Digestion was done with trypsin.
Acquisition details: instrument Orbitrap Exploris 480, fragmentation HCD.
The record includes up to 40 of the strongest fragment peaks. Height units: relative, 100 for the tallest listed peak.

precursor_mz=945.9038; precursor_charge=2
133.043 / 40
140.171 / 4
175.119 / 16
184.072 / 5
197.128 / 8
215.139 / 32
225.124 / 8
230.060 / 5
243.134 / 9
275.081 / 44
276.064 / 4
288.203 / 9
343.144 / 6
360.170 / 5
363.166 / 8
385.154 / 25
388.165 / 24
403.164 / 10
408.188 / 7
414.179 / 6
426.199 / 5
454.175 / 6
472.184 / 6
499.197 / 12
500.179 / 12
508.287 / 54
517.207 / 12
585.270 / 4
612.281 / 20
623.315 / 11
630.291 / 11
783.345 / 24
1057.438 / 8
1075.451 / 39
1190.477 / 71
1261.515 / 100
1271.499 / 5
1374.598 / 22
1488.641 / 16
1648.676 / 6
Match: EIC(cam)NLADEYC(cam)DGYLR
Certainty: 0.99
Competing matches: none found
Chemical formula: C79H119N21O29S2 | Calculated monoisotopic mass: 1889.7924 Da | Backbone bonds with an ion: 11 of 14 | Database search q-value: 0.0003 | Neutral mass: 1889.793 Da | Order not shown by the fragments: E1-I2, E8-Y9, G12-Y13
Fragment assignments:
133.043 / 40 [C(cam) immonium]
140.171 / 4 [unassigned]
175.119 / 16 [y1]
184.072 / 5 [unassigned]
197.128 / 8 [unassigned]
215.139 / 32 [a2]
225.124 / 8 [b2-18]
230.060 / 5 [unassigned]
243.134 / 9 [b2]
275.081 / 44 [int. C(cam)N]
276.064 / 4 [int. C(cam)D]
288.203 / 9 [y2]
343.144 / 6 [unassigned]
360.170 / 5 [unassigned]
363.166 / 8 [unassigned]
385.154 / 25 [b3-18]
388.165 / 24 [int. IC(cam)N]
403.164 / 10 [b3]
408.188 / 7 [unassigned]
414.179 / 6 [unassigned]
426.199 / 5 [unassigned]
454.175 / 6 [unassigned]
472.184 / 6 [unassigned]
499.197 / 12 [b4-18]
500.179 / 12 [b4-17]
508.287 / 54 [y4]
517.207 / 12 [b4]
585.270 / 4 [unassigned]
612.281 / 20 [b5-18]
623.315 / 11 [y5]
630.291 / 11 [b5]
783.345 / 24 [y6]
1057.438 / 8 [y8-18]
1075.451 / 39 [y8]
1190.477 / 71 [y9]
1261.515 / 100 [y10]
1271.499 / 5 [unassigned]
1374.598 / 22 [y11]
1488.641 / 16 [y12]
1648.676 / 6 [y13]